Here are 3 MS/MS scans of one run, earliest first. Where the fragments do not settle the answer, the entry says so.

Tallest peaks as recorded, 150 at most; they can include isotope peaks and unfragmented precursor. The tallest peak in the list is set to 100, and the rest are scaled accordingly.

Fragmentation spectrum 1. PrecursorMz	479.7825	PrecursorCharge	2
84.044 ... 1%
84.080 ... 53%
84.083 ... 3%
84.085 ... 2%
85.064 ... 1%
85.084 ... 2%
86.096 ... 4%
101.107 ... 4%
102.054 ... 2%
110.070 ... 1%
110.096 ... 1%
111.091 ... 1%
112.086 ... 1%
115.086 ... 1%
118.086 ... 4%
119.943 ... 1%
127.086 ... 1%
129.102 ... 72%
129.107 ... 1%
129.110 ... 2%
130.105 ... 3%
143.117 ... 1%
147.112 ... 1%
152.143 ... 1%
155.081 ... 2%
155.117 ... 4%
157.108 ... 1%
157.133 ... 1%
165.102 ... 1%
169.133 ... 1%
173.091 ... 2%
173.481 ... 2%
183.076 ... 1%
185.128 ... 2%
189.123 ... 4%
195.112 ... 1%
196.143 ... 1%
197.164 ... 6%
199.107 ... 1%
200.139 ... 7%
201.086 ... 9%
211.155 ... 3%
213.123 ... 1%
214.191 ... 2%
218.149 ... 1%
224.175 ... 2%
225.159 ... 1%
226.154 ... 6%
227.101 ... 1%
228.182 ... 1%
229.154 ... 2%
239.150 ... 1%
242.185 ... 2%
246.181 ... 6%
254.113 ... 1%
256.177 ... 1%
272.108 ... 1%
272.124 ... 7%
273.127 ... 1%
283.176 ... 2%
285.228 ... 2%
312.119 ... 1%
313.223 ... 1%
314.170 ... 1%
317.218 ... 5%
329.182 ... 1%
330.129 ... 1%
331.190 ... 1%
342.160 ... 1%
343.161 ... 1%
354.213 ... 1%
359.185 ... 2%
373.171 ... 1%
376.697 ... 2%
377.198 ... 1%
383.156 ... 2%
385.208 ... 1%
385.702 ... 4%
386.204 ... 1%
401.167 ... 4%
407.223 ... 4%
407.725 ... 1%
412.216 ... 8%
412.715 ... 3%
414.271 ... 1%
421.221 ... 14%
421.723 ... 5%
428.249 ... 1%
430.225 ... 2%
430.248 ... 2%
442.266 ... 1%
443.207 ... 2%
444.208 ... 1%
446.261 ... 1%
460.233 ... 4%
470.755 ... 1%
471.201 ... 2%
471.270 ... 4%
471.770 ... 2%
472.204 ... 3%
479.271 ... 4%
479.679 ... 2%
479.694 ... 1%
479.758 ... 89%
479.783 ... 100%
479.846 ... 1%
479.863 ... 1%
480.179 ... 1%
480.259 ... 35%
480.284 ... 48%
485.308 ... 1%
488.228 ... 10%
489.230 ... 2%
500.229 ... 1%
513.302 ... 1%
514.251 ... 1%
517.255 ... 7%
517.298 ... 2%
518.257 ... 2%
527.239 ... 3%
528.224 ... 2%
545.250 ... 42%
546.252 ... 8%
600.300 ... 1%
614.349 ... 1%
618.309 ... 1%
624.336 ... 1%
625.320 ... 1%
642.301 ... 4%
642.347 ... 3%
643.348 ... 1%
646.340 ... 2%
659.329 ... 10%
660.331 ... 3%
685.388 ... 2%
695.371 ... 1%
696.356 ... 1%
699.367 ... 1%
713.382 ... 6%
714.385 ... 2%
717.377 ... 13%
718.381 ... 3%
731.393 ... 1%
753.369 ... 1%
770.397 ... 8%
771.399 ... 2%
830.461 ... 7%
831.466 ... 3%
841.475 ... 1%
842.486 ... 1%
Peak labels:
118.086,y_1 +V
246.181,y_2 +K
317.218,y_3 +A
446.261,y_4 +E
517.298,y_5 +A
646.340,y_6 +E
717.377,y_7 +A
830.461,y_8 +I
242.185,b_2 +KI
313.223,b_3 +A
442.266,b_4 +E
513.302,b_5 +A
642.347,b_6 +E
713.382,b_7 +A
841.475,b_8 +K
229.154,y_2-NH3
428.249,y_4-H2O
699.367,y_7-H2O
407.223,y_8-NH3^2
224.175,b_2-H2O
225.159,b_2-NH3
213.123,b_4-NH3^2
624.336,b_6-H2O
625.320,b_6-NH3
695.371,b_7-H2O
696.356,b_7-NH3
101.107,a_1
214.191,a_2
285.228,a_3
485.308,a_5
614.349,a_6
685.388,a_7
471.270,parent-NH3^2
479.783,parent^2
84.044,imm. E-H2O
84.080,imm. K-NH3
86.096,imm. L/I
102.054,imm. E
407.725,y_8-NH3^2+i
471.770,parent-NH3^2+i
643.348,b_6+i
714.385,b_7+i
718.381,y_7+i
831.466,y_8+i
Call: KIAEAEAKV
How sure: 0.99
Runners-up: nothing close
Elemental formula: C42H75N11O14
Probably co-isolated: RVCEGPKAV, charge 2, m/z 479.76; its peaks: y_2 189.123, b_2 256.177, b_3 359.185, y_4 414.271, b_4 488.228, b_5 545.250, b_6 642.301, b_7 770.397

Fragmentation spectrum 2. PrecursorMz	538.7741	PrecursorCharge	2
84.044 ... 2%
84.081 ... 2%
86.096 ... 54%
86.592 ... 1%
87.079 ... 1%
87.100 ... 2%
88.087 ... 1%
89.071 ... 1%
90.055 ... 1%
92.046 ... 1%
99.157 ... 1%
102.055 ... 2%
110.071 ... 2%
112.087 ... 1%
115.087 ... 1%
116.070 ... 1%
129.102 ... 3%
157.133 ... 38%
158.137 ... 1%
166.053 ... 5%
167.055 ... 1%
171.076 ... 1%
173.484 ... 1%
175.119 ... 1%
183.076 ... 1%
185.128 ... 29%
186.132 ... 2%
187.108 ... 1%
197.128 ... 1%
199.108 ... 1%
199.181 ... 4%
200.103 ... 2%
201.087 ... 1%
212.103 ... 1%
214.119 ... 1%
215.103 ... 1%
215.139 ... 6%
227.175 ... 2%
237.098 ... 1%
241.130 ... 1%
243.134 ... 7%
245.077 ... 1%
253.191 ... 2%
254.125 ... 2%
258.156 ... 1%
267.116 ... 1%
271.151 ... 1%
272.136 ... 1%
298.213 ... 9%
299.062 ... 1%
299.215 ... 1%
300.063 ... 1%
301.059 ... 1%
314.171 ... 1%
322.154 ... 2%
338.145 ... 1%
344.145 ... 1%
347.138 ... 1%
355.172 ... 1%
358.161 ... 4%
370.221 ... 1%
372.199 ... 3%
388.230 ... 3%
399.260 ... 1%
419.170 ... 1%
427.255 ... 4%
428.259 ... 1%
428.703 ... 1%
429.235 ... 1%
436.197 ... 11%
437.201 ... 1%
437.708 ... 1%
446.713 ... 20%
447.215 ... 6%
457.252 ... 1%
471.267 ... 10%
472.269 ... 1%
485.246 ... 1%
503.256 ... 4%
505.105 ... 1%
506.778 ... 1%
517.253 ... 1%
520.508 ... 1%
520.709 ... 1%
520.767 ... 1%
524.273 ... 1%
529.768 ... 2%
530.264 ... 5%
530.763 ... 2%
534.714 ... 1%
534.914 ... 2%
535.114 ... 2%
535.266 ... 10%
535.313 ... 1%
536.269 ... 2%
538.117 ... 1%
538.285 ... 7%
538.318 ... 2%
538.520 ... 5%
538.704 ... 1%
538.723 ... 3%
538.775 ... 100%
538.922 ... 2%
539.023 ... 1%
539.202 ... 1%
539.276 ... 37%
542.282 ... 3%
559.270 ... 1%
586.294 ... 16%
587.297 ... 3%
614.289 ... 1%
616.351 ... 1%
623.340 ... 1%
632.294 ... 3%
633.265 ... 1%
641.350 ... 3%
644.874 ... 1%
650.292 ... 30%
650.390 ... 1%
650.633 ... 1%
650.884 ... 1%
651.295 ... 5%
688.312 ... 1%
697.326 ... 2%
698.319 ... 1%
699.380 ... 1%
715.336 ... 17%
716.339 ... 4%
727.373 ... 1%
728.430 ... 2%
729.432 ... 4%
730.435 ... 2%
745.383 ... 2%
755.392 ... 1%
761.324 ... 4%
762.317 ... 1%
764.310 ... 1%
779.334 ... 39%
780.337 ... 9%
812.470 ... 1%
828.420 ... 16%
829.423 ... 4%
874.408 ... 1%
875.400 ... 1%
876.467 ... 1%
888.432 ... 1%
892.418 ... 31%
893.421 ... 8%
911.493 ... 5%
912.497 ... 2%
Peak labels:
166.053,y_1 +M(ox)
322.154,y_2 +R
436.197,y_3 +N
535.266,y_4 +V
650.292,y_5 +D
779.334,y_6 +E
892.418,y_7 +L
446.713,y_7^2
503.256,y_8^2 +L
185.128,b_2 +AL
298.213,b_3 +L
427.255,b_4 +E
542.282,b_5 +D
641.350,b_6 +V
755.392,b_7 +N
911.493,b_8 +R
258.156,y_2-CH4SO
372.199,y_3-CH4SO
419.170,y_3-NH3
471.267,y_4-CH4SO
517.253,y_4-H2O
586.294,y_5-CH4SO
633.265,y_5-NH3
715.336,y_6-CH4SO
761.324,y_6-H2O
828.420,y_7-CH4SO
874.408,y_7-H2O
875.400,y_7-NH3
524.273,b_5-H2O
623.340,b_6-H2O
157.133,a_2
399.260,a_4
506.778,parent-CH4SO^2
529.768,parent-H2O^2
530.264,parent-NH3^2
538.775,parent^2
187.108,internal-DV-CO
199.181,internal-LL-CO
214.119,internal-VN
215.103,internal-DV
215.139,internal-LE-CO
227.175,internal-LL
243.134,internal-LE
245.077,internal-ED
271.151,internal-NR
344.145,internal-EDV
358.161,internal-LED
370.221,internal-VNR
485.246,internal-DVNR
84.044,imm. E-H2O
86.096,imm. L/I
102.055,imm. E
112.087,imm. R-NH3
87.100,imm. L/I+i
158.137,a_2+i
167.055,y_1+i
186.132,b_2+i
299.215,b_3+i
428.259,b_4+i
437.201,y_3+i
447.215,y_7^2+i
472.269,y_4-CH4SO+i
530.763,parent-NH3^2+i
536.269,y_4+i
587.297,y_5-CH4SO+i
716.339,y_6-CH4SO+i
780.337,y_6+i
829.423,y_7-CH4SO+i
893.421,y_7+i
912.497,b_8+i
Call: ALLEDVNRM(ox)
How sure: 0.99
Runners-up: nothing close
Elemental formula: C44H77N13O16S

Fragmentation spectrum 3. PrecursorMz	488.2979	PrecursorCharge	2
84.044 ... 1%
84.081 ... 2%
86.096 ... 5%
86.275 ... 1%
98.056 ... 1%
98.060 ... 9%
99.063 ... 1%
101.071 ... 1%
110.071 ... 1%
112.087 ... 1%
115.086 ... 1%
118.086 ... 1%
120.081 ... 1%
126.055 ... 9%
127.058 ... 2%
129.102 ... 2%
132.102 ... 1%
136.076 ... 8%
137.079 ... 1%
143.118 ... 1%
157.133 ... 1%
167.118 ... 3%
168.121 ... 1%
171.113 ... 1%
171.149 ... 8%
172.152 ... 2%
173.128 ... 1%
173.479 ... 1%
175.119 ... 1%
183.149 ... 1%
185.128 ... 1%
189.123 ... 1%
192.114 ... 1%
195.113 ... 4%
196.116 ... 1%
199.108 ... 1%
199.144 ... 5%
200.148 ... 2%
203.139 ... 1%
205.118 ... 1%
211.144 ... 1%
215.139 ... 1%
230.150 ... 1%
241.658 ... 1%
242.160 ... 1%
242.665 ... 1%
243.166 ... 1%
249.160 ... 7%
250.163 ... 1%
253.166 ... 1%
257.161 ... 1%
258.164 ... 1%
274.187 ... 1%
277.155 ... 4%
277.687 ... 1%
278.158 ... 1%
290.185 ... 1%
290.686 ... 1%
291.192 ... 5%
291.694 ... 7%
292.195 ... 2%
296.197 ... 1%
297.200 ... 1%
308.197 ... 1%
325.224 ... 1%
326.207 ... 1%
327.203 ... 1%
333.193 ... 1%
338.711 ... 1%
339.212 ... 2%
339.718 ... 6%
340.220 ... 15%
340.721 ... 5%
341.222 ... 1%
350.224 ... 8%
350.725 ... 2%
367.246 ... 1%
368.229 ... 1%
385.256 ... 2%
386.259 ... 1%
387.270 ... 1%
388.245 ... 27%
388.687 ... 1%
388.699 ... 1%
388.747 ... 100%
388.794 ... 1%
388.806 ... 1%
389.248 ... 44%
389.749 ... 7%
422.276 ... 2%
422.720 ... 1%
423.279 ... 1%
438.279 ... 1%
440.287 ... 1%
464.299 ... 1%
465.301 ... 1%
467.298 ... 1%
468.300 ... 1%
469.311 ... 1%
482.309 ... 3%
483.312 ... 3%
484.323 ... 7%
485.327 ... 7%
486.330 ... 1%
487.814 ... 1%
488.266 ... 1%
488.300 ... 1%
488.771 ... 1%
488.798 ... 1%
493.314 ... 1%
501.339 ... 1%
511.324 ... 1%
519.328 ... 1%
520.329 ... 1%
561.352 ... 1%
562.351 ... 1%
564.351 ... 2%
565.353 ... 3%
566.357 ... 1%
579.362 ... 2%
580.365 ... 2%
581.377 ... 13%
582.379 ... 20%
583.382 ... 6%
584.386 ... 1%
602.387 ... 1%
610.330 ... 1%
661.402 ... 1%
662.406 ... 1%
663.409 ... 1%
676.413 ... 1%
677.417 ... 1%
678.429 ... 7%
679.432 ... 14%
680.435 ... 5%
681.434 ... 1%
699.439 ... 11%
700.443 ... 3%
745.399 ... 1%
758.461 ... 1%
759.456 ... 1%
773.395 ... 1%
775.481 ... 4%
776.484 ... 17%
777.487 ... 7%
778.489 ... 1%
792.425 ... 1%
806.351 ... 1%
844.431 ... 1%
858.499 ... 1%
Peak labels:
118.086,y_1 +V
189.123,y_2 +A
501.339,y_5 +KLA
602.387,y_6 +T
699.439,y_7 +P
350.224,y_7^2
277.155,b_2 +YL
858.499,b_8
171.113,y_2-H2O
249.160,a_2
488.300,parent^2
84.081,imm. K-NH3
86.096,imm. L/I
136.076,imm. Y
137.079,imm. Y+i
250.163,a_2+i
278.158,b_2+i
350.725,y_7^2+i
488.798,parent^2+i
700.443,y_7+i
Call: YLPTKLAAV
How sure: 0.65
Runners-up: another sequence or form (prob. 0.35)

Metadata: Sample species: Homo sapiens. Experimental condition: run type: fraction series; strain: SK-N-MC expressing HLA-A*02:01; material: cells; health: Ewing sarcoma; treatment: interferon gamma; dose: 100 IU/mL; time: 24 h; extract: HLA class I peptides (bb7.2 immunoprecipitation); fraction: 10. Measurement was carried out with no protease digestion. Mass spectrometer: Orbitrap Fusion. Fragmentation method: HCD.